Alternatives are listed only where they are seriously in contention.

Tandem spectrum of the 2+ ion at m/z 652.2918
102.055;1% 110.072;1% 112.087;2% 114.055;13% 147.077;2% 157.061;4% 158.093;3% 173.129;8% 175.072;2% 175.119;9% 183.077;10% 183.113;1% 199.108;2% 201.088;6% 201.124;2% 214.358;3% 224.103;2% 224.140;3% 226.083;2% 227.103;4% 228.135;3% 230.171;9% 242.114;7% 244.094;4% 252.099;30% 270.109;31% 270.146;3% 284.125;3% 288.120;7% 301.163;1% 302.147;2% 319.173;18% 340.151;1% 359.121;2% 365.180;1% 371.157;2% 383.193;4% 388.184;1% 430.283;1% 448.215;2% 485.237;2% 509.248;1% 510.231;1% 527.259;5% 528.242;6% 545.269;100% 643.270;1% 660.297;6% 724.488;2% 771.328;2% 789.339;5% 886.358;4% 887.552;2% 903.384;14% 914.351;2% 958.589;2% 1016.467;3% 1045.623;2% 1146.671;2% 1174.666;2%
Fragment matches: [(175.119, "y(1) +R"), (319.173, "y(3) +GS"), (448.215, "y(4) +E"), (545.269, "y(5) +P"), (660.297, "y(6) +D"), (789.339, "y(7) +E"), (903.384, "y(8) +N"), (1016.467, "y(9) +L"), (114.055, "b(1) +[Acetyl]-A"), (201.088, "b(2) +S"), (288.120, "b(3) +S"), (158.093, "y(1)-17"), (301.163, "y(3)-18"), (302.147, "y(3)-17"), (527.259, "y(5)-18"), (528.242, "y(5)-17"), (643.270, "y(6)-17"), (771.328, "y(7)-18"), (886.358, "y(8)-17"), (183.077, "b(2)-18"), (270.109, "b(3)-18"), (383.193, "b(4)-18"), (147.077, "int SS-28"), (157.061, "int SS-18"), (173.129, "int SL-28"), (175.072, "int SS"), (183.113, "int SL-18"), (199.108, "int PE-28"), (201.124, "int SL"), (226.083, "int NE-18"), (227.103, "int PE"), (228.135, "int LN"), (244.094, "int NE"), (284.125, "int PEG"), (359.121, "int NED"), (371.157, "int PEGS"), (102.055, "Imm-E"), (112.087, "Imm-R-17")]
Possible peptides:
  [Acetyl]-ASSLNEDPEGSR - almost certain, 99%
Modifications: acetylation on the N-terminus
Chemical formula: C51H82N16O24
Bonds covered: 10 of 11
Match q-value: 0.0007
Protein: ADP-ribose glycohydrolase OARD1 (OARD1, Q9Y530)
Taxon: Homo sapiens
Precursor neutral mass: 1302.569 Da
Order taken from the database: G10-S11

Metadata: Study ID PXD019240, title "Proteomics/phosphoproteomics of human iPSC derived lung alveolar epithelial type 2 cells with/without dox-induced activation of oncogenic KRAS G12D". Organism of origin: Homo sapiens. The sample: strain: iPSC line with NKX2-1 GFP and SFTPC tdTomato reporters; material: iPSC-derived alveolar epithelial type 2 cells; genotype: doxycycline-inducible KRAS G12D in AAVS1; extract: whole proteome; tmt mix: doxycycline vs vehicle. Digest: trypsin. The instrument was Q Exactive HF-X. Charge deconvolution was applied to those fragments whose charge was readable.